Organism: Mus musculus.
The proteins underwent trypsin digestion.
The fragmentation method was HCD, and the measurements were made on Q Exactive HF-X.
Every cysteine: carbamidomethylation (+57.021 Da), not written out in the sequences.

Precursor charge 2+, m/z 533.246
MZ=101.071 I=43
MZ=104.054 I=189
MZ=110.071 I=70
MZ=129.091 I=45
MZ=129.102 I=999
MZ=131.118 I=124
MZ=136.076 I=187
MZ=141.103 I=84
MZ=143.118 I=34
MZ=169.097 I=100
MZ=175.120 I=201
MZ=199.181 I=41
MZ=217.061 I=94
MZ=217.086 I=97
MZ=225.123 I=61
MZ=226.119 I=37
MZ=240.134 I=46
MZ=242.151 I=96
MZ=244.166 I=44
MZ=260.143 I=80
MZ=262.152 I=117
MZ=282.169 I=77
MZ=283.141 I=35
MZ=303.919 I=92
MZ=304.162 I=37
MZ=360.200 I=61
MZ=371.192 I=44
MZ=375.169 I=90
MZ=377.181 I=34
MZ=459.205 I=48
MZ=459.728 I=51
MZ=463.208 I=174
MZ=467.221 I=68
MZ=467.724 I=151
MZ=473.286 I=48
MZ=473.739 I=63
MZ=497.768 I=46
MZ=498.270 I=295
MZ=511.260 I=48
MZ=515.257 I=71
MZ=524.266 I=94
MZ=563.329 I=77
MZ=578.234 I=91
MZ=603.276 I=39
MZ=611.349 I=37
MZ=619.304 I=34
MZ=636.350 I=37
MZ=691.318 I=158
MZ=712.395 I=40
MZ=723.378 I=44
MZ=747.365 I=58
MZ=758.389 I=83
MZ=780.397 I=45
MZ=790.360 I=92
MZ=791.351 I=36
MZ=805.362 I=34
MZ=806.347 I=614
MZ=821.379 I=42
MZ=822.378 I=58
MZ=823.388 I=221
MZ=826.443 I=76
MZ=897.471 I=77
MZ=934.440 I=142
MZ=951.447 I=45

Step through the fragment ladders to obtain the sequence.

The precursor's neutral mass is 1064.477 Da, given m/z 533.246 and charge 2+.

y ions, from the C-terminus, starting at water plus a proton (19.018):
y1 175.120: +156.102 = R
y3 463.208: +288.088 = possibly C(+57.02) + Q
y4 578.234: +115.026 = D
y5 691.318: +113.084 = L/I
y6 806.347: +115.029 = D
y7 934.440: +128.093 = K
How far from the last y ion to MH+? 131.04 = M

b series, read from the N-terminus, beginning at a proton (1.007):
b2 260.143: +259.136 = possibly K + M
b3 375.169: +115.026 = D
b5 603.276: +228.107 = possibly D + L/I, or E + V, or M + P
From the final b ion to the full peptide (MH+, water subtracted): 444.20 = a gap that this step does not resolve

Combined: MKDLD[gap 288.088]R. These steps give only the mass of each gap. L is written for L/I.

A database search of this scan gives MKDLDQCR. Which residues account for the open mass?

288.088: QC[Carbamidomethyl], 288.089 by calculation
Calculated mass 1064.474 Da; observed 1064.477 Da.

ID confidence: 99%
Annotation: 175.120: y1 | 463.208: y3 | 578.234: y4 | 691.318: y5 | 806.347: y6 | 934.440: y7 | 467.724: y7^2+ | 260.143: b2 | 375.169: b3 | 603.276: b5 | 101.071: imm. Q | 104.054: imm. M